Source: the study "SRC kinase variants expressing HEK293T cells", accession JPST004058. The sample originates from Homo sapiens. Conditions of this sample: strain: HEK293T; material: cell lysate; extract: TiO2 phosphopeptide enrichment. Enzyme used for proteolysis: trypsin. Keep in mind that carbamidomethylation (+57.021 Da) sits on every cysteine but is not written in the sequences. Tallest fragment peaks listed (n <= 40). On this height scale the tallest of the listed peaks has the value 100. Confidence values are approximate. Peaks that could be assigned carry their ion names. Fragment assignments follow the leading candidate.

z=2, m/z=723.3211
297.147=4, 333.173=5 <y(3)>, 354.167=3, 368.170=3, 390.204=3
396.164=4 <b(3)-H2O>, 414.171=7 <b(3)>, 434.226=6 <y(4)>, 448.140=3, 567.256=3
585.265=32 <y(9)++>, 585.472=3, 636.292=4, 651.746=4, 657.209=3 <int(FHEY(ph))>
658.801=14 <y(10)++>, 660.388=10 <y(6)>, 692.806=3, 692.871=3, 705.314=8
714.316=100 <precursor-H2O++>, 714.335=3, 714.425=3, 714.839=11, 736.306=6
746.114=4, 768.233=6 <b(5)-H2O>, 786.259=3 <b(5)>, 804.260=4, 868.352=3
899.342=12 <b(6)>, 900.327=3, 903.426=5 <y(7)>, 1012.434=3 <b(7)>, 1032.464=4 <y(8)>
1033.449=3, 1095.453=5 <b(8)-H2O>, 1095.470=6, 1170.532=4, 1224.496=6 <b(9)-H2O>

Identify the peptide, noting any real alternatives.
1) EFHEY(ph)LITEGK (confidence 99%)

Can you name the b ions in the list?
b3, b5, b6 and b7.